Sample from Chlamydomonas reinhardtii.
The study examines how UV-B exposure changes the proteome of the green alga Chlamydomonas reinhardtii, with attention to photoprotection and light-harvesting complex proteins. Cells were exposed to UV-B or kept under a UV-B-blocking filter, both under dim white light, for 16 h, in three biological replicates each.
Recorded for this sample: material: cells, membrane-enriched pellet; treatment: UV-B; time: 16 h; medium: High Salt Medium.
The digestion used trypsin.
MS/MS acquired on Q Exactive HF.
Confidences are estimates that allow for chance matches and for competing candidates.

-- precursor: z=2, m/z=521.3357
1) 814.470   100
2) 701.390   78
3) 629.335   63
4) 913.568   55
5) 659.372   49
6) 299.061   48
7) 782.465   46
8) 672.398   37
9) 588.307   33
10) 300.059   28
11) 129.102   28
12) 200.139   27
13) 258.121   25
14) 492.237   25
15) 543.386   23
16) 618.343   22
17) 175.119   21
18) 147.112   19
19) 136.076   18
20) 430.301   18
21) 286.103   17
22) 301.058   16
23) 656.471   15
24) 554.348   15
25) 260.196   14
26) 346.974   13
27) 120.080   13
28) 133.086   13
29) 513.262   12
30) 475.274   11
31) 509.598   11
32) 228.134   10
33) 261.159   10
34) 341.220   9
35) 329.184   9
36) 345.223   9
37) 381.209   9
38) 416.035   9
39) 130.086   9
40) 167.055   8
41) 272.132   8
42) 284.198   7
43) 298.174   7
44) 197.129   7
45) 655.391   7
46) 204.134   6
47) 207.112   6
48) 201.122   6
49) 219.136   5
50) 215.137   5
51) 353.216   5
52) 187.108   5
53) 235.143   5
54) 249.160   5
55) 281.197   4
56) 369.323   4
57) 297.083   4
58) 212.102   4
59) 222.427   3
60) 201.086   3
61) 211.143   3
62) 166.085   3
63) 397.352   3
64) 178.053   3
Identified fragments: 147.112 [y1]; 260.196 [y2]; 430.301 [y4]; 543.386 [y5]; 656.471 [y6]; 913.568 [y8]; 129.102 [y1-H2O]; 130.086 [y1-NH3]; 298.174 [b5-NH3^2]
Proposed peptides:
1. KEQLLGLLK | 99%
Modifications: none
Elemental formula: C48H88N12O13
Matched intensity: 17%
Bonds covered: 6 of 8
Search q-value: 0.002
Precursor neutral mass: 1040.657 Da
Order not fixed by the main ion series: E2-Q3, G6-L7